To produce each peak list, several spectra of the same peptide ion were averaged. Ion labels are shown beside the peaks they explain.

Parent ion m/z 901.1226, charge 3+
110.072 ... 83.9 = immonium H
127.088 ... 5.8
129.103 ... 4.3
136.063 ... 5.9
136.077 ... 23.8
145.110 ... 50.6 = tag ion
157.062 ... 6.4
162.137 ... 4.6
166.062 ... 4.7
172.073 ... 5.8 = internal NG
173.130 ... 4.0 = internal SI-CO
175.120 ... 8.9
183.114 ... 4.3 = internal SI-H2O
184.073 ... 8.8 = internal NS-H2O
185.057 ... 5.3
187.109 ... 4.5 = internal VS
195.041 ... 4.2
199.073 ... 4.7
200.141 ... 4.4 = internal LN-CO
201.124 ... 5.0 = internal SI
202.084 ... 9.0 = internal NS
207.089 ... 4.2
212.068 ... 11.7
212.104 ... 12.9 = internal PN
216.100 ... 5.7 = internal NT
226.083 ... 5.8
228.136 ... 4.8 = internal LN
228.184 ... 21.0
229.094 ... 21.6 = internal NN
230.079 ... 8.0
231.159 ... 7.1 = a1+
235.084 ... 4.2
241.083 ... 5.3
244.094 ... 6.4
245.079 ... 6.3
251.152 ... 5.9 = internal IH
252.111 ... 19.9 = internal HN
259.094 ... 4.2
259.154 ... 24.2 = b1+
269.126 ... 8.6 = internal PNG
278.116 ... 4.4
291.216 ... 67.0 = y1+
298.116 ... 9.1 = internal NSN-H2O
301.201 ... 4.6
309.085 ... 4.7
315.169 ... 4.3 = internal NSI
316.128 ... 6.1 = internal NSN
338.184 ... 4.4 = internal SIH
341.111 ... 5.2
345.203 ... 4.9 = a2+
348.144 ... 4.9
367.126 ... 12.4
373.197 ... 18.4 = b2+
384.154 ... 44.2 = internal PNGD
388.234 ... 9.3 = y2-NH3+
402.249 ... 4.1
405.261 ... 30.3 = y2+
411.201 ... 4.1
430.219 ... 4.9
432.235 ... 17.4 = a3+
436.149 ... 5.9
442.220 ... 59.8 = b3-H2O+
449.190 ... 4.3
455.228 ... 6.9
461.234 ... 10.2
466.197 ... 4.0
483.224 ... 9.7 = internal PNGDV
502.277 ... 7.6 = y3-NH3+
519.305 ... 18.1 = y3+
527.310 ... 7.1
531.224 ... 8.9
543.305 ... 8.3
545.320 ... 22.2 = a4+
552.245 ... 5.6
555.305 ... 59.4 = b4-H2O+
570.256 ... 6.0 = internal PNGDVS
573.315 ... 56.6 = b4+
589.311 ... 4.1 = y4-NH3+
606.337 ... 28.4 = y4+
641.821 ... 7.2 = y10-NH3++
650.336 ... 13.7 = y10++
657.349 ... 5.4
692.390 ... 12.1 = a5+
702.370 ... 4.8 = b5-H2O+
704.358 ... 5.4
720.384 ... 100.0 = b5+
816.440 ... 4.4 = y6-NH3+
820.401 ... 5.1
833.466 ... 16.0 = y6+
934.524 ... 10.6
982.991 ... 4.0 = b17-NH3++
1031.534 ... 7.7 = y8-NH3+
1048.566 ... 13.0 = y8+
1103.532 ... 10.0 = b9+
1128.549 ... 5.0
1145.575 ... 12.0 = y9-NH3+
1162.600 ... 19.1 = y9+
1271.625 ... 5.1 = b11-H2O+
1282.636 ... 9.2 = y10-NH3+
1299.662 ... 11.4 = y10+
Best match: (itraq4)-NNSIFPNGDVSIHNNTLNSNNK(itraq4), 99%
Mods: an iTRAQ 4-plex tag on the N-terminus and an iTRAQ 4-plex tag on K22 | Chemical formula: C108[13C]6H181N35[15N]2O39 | Monoisotopic mass: 2700.3459 Da | Share of listed intensity explained: 78% | Cleavages seen: 13 of 21

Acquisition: The sample material stems from Plasmodium falciparum. Fragmentation mode: HCD.